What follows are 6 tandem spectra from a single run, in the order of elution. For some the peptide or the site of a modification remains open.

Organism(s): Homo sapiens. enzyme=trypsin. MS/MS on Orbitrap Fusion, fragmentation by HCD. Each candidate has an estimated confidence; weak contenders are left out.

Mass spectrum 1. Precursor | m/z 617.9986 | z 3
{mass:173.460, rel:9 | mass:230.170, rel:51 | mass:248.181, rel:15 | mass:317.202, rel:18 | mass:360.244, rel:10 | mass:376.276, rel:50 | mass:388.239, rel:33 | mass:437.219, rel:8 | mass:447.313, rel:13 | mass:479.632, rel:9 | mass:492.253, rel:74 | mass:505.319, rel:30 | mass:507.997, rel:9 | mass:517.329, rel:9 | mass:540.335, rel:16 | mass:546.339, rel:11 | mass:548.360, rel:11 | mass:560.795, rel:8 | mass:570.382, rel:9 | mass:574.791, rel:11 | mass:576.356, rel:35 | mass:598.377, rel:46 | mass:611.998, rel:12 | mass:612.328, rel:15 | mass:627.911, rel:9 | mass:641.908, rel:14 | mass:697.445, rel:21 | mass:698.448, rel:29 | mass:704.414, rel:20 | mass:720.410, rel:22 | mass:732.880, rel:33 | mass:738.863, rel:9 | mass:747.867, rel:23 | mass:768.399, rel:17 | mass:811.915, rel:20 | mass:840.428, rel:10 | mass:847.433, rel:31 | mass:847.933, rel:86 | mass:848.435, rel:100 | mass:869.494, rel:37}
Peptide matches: no confident match

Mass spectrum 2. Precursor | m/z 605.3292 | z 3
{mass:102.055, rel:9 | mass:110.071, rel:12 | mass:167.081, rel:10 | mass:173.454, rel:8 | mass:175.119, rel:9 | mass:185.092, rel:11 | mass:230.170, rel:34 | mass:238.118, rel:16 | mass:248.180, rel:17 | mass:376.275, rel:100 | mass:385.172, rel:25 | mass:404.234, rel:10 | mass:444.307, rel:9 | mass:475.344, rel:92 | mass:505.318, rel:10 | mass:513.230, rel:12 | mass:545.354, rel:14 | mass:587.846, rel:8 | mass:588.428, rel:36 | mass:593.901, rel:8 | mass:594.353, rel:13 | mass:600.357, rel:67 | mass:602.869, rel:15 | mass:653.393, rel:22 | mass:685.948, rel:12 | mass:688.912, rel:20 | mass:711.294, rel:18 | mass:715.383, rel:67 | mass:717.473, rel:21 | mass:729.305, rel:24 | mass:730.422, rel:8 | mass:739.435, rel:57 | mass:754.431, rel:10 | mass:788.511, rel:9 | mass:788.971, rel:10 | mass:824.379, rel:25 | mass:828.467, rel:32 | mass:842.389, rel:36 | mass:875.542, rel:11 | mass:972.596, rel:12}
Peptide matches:
  DPGSVGDTIPSAELVK(tmt) (secure, 99%)
Annotation:
102.055,immonium E
185.092,a2
230.170,tag ion
376.275,y1
385.172,int PSAE
475.344,y2
513.230,b6
588.428,y3
711.294,b8-H2O
717.473,y4
729.305,b8
788.511,y5
824.379,b9-H2O
842.389,b9
875.542,y6
972.596,y7

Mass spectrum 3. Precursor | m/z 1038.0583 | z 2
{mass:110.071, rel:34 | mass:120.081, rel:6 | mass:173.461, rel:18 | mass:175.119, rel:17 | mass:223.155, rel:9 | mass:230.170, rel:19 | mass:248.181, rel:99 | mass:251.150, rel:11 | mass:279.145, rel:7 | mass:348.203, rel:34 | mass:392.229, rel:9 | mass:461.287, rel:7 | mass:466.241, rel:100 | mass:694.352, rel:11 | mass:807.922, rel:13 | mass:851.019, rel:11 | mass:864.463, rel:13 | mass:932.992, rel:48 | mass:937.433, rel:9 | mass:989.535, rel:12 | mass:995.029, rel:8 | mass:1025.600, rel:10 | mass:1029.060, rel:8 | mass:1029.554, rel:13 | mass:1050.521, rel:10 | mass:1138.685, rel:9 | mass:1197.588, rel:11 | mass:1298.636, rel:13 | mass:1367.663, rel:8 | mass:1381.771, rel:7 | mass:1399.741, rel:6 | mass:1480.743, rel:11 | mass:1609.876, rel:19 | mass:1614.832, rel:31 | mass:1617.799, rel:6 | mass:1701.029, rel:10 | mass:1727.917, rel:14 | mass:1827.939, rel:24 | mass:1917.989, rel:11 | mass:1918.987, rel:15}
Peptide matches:
  (tmt)-PLHISTFINELDSGFR (probable, 90%)
Annotation:
110.071,immonium H
120.081,immonium F
175.119,y1
223.155,int LH-CO
230.170,tag ion
251.150,int LH
466.241,y4
694.352,y6
937.433,y8
1025.600,b7
1029.060,precursor-H2O(2+)
1029.554,precursor-NH3(2+)
1050.521,y9
1138.685,b8
1197.588,y10
1298.636,y11
1367.663,y12-H2O
1381.771,b10
1480.743,y13-H2O
1609.876,b12
1617.799,y14-H2O

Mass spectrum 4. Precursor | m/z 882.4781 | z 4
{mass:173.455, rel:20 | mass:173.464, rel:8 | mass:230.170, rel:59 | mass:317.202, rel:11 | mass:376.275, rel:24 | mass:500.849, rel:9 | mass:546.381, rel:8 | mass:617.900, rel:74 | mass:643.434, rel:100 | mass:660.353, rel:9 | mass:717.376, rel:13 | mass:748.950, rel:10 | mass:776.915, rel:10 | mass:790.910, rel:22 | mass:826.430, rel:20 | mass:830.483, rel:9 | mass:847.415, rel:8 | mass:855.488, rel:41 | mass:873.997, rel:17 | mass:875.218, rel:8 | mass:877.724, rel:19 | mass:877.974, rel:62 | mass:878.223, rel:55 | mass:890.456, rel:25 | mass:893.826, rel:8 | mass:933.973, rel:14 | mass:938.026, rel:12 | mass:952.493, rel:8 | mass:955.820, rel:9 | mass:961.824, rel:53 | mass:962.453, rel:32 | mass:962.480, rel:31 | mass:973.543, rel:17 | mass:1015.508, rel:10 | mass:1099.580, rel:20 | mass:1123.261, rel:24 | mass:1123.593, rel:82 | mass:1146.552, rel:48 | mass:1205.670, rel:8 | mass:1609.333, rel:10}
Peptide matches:
  (tmt)-SWSQEDK(tmt)NFAQSYFDFSK(tmt)PGIK(tmt) as its M+1 isotope (secure, 99%)
Annotation:
230.170,tag ion
317.202,b1
376.275,y1
500.849,y5(2+)
546.381,y3
617.900,y7(2+)
643.434,y4
660.353,b7(2+)
717.376,b8(2+)
748.950,y9(2+)
790.910,b9(2+)
826.430,b10(2+)
830.483,y10(2+)
847.415,b5
855.488,y16(3+)
873.997,y11(2+)
877.724,precursor-H2O(4+)
877.974,precursor-NH3(4+)
878.223,precursor-NH3(4+) M+1
890.456,b11(2+)
893.826,y17(3+)
933.973,b12(2+)
938.026,y12(2+)
961.824,b18(3+)
973.543,y13(2+)
1015.508,b13(2+)
1146.552,b15(2+)

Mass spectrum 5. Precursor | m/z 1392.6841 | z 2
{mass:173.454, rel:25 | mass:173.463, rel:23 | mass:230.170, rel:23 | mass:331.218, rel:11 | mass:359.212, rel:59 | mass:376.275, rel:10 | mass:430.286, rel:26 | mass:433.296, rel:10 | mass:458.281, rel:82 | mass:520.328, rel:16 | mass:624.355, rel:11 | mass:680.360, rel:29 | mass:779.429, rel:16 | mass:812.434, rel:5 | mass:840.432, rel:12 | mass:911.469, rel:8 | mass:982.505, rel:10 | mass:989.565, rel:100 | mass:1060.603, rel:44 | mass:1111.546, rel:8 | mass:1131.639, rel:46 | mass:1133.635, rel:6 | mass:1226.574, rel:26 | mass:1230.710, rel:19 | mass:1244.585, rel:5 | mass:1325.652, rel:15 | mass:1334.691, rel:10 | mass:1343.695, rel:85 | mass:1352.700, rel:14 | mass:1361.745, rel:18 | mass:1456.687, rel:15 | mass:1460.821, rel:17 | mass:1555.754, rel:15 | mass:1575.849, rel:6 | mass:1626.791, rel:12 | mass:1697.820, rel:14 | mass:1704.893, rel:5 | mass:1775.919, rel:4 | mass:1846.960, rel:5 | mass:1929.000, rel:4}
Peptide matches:
  (tmt)-EVPS(ph)SEAAEDVMVAAPLVC(cam)SGK(tmt) (uncertain, 55%)
  (tmt)-EVPSS(ph)EAAEDVMVAAPLVC(cam)SGK(tmt) (uncertain, 40%)
These differ only in where the modification sits.
Annotation for the leading candidate:
230.170,tag ion
331.218,a1
359.212,b1
376.275,y1
430.286,a2
433.296,y2
458.281,b2
520.328,y3
624.355,b4-H3PO4
680.360,y4
779.429,y5
840.432,b6-H3PO4
911.469,b7-H3PO4
982.505,b8-H3PO4
989.565,y7
1060.603,y8
1111.546,b9-H3PO4
1131.639,y9
1226.574,b10-H3PO4
1230.710,y10
1325.652,b11-H3PO4
1343.695,precursor-H3PO4(2+)
1361.745,y11
1456.687,b12-H3PO4
1460.821,y12
1555.754,b13-H3PO4
1575.849,y13
1626.791,b14-H3PO4
1697.820,b15-H3PO4
1704.893,y14
1775.919,y15
1846.960,y16

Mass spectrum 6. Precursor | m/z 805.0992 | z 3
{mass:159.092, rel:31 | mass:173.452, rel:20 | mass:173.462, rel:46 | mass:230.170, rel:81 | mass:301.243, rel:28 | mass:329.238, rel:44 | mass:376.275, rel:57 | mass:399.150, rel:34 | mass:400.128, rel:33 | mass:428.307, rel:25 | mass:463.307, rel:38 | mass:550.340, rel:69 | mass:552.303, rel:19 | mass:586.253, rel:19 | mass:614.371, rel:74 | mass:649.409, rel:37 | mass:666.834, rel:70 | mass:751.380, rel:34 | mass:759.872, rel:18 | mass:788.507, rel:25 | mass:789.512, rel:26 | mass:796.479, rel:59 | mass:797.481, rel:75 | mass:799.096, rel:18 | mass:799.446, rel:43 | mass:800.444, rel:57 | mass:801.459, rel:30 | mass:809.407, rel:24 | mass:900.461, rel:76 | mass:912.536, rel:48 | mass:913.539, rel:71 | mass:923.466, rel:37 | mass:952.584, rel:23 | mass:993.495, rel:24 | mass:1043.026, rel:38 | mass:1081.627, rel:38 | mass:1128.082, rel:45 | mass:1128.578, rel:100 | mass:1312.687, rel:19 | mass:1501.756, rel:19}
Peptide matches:
  (tmt)-VVADGAGLPGEDWVFVSSK(tmt) plus a sodium ion in place of a proton (+21.982 Da), site not determined (probable, 90%)
Annotation:
159.092,immonium W
230.170,tag ion
301.243,a1
329.238,b1
376.275,y1
428.307,b2
463.307,y2
550.340,y3
614.371,b4
649.409,y4
751.380,y11(2+)
796.479,y5
799.096,precursor-H2O(3+)
799.446,b7
900.461,y15(2+)
912.536,b8
993.495,y17(2+)
1043.026,y18(2+)
1081.627,y7
1501.756,y11